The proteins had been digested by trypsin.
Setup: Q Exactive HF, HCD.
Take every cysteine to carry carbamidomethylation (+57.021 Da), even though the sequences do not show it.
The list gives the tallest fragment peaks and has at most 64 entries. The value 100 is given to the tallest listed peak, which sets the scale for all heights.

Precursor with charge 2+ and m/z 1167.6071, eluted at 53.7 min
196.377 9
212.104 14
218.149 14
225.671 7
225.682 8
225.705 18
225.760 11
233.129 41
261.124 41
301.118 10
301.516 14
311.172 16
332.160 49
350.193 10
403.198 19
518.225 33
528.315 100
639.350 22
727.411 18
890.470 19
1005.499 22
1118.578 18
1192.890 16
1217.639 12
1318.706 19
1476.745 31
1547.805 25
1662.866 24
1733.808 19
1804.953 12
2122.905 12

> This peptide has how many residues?
It has 23 residues.

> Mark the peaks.
218.149 y(2)+ +AK
528.315 y(5)+ +PNV
727.411 y(7)+ +AQ
890.470 y(8)+ +Y
1005.499 y(9)+ +D
1118.578 y(10)+ +I
1217.639 y(11)+ +V
1318.706 y(12)+ +T
1476.745 y(14)+ +GT
1547.805 y(15)+ +A
1662.866 y(16)+ +D
639.350 y(6)-NH3+
212.104 int. PN
233.129 int. PY-CO
261.124 int. PY
311.172 int. PNV
332.160 int. PYA
403.198 int. PYAA
518.225 int. PYAAD

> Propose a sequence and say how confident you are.
LGVPYAADAGTTVIDYAQPNVAK
Conf.: very high

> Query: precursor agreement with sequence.
Calculated m/z 1167.6024 implies an error of +4.0 ppm.

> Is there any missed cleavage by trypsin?
None were missed.